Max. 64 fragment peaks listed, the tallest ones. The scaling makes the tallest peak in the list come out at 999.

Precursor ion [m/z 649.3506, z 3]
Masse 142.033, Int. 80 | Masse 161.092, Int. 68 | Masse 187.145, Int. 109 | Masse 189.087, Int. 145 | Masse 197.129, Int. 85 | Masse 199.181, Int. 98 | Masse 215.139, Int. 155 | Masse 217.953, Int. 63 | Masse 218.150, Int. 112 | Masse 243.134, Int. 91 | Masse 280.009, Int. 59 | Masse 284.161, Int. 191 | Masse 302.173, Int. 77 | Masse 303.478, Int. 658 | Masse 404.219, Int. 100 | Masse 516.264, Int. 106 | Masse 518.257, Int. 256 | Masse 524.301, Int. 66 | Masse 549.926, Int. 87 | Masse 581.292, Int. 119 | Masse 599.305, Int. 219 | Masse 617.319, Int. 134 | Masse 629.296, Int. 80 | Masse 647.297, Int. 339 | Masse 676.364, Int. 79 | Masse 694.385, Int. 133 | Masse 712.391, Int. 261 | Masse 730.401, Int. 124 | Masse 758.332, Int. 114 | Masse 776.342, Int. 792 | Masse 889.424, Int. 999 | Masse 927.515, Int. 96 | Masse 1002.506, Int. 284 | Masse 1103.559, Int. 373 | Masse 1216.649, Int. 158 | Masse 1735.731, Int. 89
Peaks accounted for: [(218.150, "y_2"), (404.219, "y_4"), (518.257, "y_5"), (647.297, "y_6"), (776.342, "y_7"), (889.424, "y_8"), (1002.506, "y_9"), (1103.559, "y_10"), (1216.649, "y_11"), (189.087, "b_2"), (302.173, "b_3"), (516.264, "b_5"), (617.319, "b_6"), (730.401, "b_7"), (629.296, "y_6-H2O"), (758.332, "y_7-H2O"), (284.161, "b_3-H2O"), (599.305, "b_6-H2O"), (712.391, "b_7-H2O"), (161.092, "a_2"), (187.145, "int(TI-CO)"), (197.129, "int(TI-H2O)"), (215.139, "int(TI)"), (243.134, "int(IE)")]
Top hit: TSIVDTIITIIEENADAK
Confidence: very high
Lower-ranked matches: nothing close
Modified residues: none
Calculated monoisotopic mass: 1945.0256 Da
Measured neutral mass: 1945.030 Da
Stretches of unproven order: T1-S2, V4-D5, A15-D16, A17-K18

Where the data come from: Sample source (organism): Drosophila melanogaster. The sample: material: cultured cells; medium: Schneider's Drosophila medium; time: 48 h. The peptides come from proteins digested with trypsin. Mass spectrometer: Q Exactive HF. Fragmentation method: HCD.